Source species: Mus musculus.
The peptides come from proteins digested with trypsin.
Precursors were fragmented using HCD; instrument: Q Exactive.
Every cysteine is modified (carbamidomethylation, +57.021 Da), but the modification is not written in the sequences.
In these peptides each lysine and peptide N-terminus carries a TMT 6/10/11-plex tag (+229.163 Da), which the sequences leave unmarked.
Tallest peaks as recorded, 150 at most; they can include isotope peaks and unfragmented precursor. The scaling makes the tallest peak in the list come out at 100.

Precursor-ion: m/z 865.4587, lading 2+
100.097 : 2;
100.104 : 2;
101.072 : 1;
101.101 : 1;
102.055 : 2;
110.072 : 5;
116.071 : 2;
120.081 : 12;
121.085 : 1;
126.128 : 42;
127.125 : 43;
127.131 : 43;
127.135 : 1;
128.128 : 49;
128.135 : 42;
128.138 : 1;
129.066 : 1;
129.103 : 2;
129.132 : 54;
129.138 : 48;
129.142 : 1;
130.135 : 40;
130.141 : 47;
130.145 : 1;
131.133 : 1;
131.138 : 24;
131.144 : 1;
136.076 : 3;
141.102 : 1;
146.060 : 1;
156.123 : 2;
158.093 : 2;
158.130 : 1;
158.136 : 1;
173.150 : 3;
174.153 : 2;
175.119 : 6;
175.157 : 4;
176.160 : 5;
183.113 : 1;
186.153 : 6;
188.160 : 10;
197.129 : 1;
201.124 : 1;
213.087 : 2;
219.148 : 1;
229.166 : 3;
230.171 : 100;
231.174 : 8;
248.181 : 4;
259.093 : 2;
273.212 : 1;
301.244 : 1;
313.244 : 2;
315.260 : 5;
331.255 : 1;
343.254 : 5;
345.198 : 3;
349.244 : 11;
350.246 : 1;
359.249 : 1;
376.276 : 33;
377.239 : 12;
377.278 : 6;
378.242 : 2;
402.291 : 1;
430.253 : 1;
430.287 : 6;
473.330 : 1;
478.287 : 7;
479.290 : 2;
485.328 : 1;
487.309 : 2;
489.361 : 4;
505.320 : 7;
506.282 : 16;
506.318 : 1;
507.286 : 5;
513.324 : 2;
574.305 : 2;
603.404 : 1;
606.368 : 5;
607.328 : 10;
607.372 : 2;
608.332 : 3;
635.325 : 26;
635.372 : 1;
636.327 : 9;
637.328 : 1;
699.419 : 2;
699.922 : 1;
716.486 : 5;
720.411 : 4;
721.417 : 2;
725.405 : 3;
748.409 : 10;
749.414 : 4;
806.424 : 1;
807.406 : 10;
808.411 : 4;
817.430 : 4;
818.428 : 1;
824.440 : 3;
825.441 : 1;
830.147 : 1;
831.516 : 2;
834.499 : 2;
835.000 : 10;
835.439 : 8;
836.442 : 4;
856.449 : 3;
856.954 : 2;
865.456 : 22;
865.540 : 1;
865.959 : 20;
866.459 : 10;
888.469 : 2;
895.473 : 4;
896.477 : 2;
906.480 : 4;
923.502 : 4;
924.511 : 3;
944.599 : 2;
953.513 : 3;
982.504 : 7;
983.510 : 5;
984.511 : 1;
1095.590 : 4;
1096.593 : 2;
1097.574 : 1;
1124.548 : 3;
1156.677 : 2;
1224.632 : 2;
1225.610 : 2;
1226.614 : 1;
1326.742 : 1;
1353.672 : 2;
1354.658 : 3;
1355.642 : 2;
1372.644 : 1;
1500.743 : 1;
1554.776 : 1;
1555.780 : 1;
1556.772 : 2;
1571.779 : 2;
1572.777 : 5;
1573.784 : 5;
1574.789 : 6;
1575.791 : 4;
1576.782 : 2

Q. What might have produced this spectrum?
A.
1. FEELSAW[Dioxidation]TEK (confidence 0.90)

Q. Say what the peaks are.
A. y1 = 376.276; y2 = 505.320; y3 = 606.368; y4 = 824.440; y5 = 895.473; y6 = 982.504; y7 = 1095.590; y8 = 1224.632; y9 = 1353.672; b1 = 377.239; b2 = 506.282; b3 = 635.325; b4 = 748.409; b5 = 835.439; b6 = 906.480; b7 = 1124.548; y1-NH3 = 359.249; y2-H2O = 487.309; y4-H2O = 806.424; y4-NH3 = 807.406; b5-H2O = 817.430; b6-H2O = 888.469; a1 = 349.244; a2 = 478.287; a3 = 607.328; a4 = 720.411; precursor-H2O++ = 856.449; precursor++ = 865.456; int LS-H2O = 183.113; int LS = 201.124; int EE = 259.093; immonium E = 102.055; immonium F = 120.081; intact tag = 230.171; reporter = 126.128; reporter = 127.125; reporter = 127.131; reporter = 127.135; reporter = 128.128; reporter = 128.135; reporter = 128.138; reporter = 129.132; reporter = 129.138; reporter = 129.142; reporter = 130.135; reporter = 130.141; reporter = 130.145; reporter = 131.133; reporter = 131.138; reporter = 131.144; immonium F 13C = 121.085; intact tag 13C = 231.174; a1 13C = 350.246; y1 13C = 377.278; b1 13C = 378.242; a2 13C = 479.290; b2 13C = 507.286; y3 13C = 607.372; a3 13C = 608.332; b3 13C = 636.327; b3 13C2 = 637.328; a4 13C = 721.417; b4 13C = 749.414; y4-NH3 13C = 808.411; b5-H2O 13C = 818.428; y4 13C = 825.441; b5 13C = 836.442; precursor-H2O++ 13C = 856.954; precursor++ 13C = 865.959; precursor++ 13C2 = 866.459; y5 13C = 896.477; y6 13C = 983.510; y6 13C2 = 984.511; y7 13C = 1096.593